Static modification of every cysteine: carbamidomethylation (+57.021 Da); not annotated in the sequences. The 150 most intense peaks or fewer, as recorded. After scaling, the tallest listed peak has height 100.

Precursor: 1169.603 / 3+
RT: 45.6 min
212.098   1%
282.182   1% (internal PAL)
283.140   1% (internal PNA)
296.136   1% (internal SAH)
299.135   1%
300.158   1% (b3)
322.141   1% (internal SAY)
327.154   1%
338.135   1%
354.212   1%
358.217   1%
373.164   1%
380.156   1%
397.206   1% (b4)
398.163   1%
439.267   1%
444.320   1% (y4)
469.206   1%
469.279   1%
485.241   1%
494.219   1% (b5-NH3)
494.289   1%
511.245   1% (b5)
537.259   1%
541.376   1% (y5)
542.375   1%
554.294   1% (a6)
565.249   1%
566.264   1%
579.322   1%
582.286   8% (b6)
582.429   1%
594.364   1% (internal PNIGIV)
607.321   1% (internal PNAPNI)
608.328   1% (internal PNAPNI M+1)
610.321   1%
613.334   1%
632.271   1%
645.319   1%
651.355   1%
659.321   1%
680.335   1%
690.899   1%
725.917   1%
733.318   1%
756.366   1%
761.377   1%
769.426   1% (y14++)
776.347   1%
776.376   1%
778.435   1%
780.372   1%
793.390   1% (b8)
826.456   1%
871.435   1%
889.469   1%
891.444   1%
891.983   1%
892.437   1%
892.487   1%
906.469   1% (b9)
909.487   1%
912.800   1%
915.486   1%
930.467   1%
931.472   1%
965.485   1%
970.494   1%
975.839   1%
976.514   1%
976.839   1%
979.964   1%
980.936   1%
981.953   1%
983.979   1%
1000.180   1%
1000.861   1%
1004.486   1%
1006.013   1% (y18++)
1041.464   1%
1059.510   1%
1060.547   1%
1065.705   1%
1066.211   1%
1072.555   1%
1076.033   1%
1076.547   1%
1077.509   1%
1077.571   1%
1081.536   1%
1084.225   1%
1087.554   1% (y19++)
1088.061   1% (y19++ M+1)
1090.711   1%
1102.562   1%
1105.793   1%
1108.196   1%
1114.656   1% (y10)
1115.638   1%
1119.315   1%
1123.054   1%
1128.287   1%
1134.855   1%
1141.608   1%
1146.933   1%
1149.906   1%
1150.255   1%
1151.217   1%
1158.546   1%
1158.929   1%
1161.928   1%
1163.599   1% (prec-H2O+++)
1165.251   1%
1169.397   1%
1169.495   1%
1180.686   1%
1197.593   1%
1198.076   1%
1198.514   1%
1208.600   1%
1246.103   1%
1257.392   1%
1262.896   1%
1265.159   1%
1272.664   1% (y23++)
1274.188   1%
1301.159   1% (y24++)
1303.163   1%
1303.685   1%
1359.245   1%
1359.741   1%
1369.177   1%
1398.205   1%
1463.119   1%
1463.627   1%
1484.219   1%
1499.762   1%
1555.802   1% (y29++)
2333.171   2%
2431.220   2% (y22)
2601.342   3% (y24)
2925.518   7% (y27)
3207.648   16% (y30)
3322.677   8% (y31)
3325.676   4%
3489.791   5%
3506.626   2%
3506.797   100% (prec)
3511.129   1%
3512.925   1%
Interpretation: ALDPNAPNIGIVSAYNDMLSAHQPLEAYPALIK, toss-up

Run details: This sample is of Caulobacter vibrioides NA1000 origin. Conditions of this sample: strain: NA1000; material: whole cells. Digestion: trypsin. Instrument of acquisition: timsTOF Pro.